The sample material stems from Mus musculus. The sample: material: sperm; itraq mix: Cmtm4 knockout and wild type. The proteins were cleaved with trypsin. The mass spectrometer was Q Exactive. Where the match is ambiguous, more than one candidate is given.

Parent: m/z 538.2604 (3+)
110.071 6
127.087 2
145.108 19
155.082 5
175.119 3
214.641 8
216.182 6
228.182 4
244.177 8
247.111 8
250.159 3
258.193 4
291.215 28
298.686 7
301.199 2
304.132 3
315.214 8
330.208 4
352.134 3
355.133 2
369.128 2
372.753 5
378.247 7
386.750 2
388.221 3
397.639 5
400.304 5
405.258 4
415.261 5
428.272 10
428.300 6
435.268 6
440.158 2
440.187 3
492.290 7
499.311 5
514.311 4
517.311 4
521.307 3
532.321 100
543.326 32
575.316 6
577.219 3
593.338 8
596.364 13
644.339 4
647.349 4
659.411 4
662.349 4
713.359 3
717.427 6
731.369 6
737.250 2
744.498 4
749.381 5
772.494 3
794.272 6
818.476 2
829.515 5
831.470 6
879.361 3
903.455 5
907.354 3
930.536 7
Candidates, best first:
- [Acetyl]-MEHHC[Carbamidomethyl]GLITSNK[iTRAQ4plex] (99%)
Theoretical neutral mass: 1611.7619 Da; Precursor error: -1.6 ppm; Backbone bonds with an ion: 9 of 11; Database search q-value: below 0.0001; Species: Mus musculus; Order not shown by the fragments: M1-H3
Annotated peaks: imm H (110.071), whole tag (145.108), y(1) (291.215), b(5)(2+) (369.128), b(6)(2+) (397.639), y(2) (405.258), b(3) (440.158), y(3) (492.290), b(4) (577.219), y(4) (593.338), b(5) (737.250), b(6) (794.272), a(7) (879.361), b(7) (907.354)